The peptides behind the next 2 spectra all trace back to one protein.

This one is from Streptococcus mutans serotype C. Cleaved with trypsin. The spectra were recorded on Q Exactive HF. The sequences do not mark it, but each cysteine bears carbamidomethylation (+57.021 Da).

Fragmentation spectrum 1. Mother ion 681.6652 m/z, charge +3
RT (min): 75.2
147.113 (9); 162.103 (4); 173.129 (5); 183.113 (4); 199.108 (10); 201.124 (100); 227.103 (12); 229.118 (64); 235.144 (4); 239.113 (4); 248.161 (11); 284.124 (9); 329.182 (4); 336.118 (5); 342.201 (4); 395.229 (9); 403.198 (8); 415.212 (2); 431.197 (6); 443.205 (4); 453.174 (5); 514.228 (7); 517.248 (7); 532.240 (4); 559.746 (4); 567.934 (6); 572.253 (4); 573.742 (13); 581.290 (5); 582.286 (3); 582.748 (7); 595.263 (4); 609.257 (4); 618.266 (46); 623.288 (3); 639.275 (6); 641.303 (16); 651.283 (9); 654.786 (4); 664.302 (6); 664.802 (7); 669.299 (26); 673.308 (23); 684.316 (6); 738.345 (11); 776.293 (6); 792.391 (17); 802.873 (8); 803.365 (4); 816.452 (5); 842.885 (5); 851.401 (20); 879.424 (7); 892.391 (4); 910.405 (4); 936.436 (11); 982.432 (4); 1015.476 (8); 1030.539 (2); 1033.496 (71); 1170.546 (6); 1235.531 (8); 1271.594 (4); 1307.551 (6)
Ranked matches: {"DLLPEGFTHPGSPNGEFTK": "almost certain, 99%"}
Fragment matches: y1 at 147.113 | int. PE-CO at 199.108 | a2 at 201.124 | int. PE at 227.103 | b2 at 229.118 | int. TH at 239.113 | y2 at 248.161 | int. PEG at 284.124 | b3 at 342.201 | y3 at 395.229 | int. GFTH at 443.205 | y10 2+ at 517.248 | int. PEGFT at 532.240 | y16 3+ at 567.934 | y5 at 581.290 | int. PEGFTH at 669.299 | y14 2+ at 738.345 | y7 at 792.391 | y15 2+ at 802.873 | y16-NH3 2+ at 842.885 | y16 2+ at 851.401 | y8 at 879.424 | y9 at 936.436 | y10-H2O at 1015.476 | y10 at 1033.496 | y11 at 1170.546 | y12 at 1271.594

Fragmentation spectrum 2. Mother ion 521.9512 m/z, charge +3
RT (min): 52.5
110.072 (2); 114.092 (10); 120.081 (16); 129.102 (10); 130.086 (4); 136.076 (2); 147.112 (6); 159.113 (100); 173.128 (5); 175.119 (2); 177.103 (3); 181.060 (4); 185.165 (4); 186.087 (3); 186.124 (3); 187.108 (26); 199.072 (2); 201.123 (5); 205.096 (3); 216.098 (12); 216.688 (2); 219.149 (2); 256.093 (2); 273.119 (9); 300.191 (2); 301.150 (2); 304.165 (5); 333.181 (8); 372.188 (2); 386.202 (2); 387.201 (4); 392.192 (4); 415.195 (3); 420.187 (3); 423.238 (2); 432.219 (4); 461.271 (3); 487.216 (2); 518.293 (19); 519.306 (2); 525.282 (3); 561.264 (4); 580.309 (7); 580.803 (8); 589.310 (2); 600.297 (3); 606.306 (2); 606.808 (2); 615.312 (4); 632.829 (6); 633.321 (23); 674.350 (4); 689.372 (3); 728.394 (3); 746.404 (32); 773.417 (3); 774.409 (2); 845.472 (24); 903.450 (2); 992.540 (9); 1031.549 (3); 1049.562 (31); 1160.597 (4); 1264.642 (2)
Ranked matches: {"SVLSQGFVLDGKGEK": "almost certain, 99%"}
Fragment matches: Imm-F at 120.081 | y1-H2O at 129.102 | y1-NH3 at 130.086 | y1 at 147.112 | a2 at 159.113 | int. LS-CO at 173.128 | int. GF-CO at 177.103 | int. QG at 186.087 | int. GK at 186.124 | b2 at 187.108 | int. LS at 201.123 | int. GF at 205.096 | int. SQ at 216.098 | int. SQG at 273.119 | b3 at 300.191 | int. DGK at 301.150 | int. GFV at 304.165 | int. GKGE at 372.188 | int. LSQG at 386.202 | int. SQGF at 420.187 | y8 2+ at 423.238 | y4 at 461.271 | y5 at 518.293 | y10 2+ at 525.282 | y11-H2O 2+ at 580.309 | y11-NH3 2+ at 580.803 | y11 2+ at 589.310 | y6-H2O at 615.312 | y12 2+ at 632.829 | y6 at 633.321 | y13 2+ at 689.372 | y7-H2O at 728.394 | y7 at 746.404 | y8 at 845.472 | y9 at 992.540 | y10-H2O at 1031.549 | y10 at 1049.562 | y11-NH3 at 1160.597 | y12 at 1264.642

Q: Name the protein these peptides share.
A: Isoleucine--tRNA ligase (ileS, Q8DVD3).

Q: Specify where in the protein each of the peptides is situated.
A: DLLPEGFTHPGSPNGEFTK (502-520), SVLSQGFVLDGKGEK (581-595).

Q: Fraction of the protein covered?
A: Of 930 residues, they cover 34 (4%).